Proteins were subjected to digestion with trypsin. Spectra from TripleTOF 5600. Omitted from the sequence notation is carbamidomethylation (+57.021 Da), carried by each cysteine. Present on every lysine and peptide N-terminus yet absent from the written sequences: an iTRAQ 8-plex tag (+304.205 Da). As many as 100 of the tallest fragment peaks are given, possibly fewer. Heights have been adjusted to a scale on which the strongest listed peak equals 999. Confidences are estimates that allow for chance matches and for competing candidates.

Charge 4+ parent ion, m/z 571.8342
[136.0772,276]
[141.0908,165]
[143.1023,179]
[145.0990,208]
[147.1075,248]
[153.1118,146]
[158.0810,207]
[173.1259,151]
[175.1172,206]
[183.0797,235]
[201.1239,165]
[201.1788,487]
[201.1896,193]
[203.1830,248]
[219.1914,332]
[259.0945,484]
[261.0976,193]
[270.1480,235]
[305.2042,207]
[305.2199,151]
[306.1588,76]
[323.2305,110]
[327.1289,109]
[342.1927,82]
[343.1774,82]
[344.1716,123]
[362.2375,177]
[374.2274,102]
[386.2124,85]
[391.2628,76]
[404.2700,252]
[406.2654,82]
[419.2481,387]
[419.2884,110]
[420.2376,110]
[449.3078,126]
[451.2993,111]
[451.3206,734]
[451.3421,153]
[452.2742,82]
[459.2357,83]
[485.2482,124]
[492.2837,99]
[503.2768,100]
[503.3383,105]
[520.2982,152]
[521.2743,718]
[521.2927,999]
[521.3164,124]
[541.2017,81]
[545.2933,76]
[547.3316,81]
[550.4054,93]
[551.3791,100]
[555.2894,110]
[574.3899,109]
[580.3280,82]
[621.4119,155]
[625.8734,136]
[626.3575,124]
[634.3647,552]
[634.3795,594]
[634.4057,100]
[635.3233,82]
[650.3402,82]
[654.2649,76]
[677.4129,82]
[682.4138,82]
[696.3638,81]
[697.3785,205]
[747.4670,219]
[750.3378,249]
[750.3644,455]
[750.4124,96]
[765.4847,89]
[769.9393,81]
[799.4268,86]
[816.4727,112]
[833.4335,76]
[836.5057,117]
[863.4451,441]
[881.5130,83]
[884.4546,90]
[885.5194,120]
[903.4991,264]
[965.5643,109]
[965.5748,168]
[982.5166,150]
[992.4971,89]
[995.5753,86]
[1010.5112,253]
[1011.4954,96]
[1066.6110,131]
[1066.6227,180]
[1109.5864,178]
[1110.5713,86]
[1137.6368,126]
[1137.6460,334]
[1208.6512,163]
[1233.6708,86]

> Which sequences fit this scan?
#1 TDLISSLLATEAGTKR (prob. 99%)

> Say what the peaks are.
175.1172 y1; 406.2654 b1; 503.2768 b2-H2O; 521.2927 b2; 625.8734 y9++; 634.3647 b3; 682.4138 y10++; 747.4670 b4; 765.4847 y4; 816.4727 b5-H2O; 903.4991 b6-H2O; 965.5643 y6; 1066.6110 y7; 1137.6460 y8